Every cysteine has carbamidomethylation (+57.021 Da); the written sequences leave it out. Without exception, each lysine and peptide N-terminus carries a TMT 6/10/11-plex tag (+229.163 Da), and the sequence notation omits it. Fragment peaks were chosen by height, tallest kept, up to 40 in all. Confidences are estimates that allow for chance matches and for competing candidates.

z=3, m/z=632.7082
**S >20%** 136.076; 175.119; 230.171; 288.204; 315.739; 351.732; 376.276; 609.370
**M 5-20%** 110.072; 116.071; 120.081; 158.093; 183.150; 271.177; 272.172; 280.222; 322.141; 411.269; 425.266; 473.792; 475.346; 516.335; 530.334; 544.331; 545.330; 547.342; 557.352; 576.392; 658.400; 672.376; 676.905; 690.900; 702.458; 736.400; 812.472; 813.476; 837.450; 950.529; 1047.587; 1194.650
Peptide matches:
* KDFPLTGYVELR (0.99)
Mods: only the fixed ones; Elemental formula: C83[13C]8H144N18[15N]2O23; Calculated mass: 1895.0922 Da; Precursor error: +5.6 ppm; Bond coverage: 9 of 11; Observed mass: 1895.103 Da; Stretches of unproven order: K1-D2, V9-E10
Assigned peaks: b2^2 351.732, tag ion 230.171, y1 175.119, y2 288.204, imm(Y) 136.076, b7^2 609.370, imm(F) 120.081, y9 1047.587, b3^2 425.266, y7 837.450, y1-NH3 158.093, b4^2 473.792, b2 702.458, y10 1194.650, y6 736.400, y2-NH3 271.177, b5^2 530.334, b8^2 690.900, y8 950.529, internal-TGY 322.141

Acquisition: Organism: Mus musculus. Peptides were generated by digestion with trypsin. Which instrument? Q Exactive HF.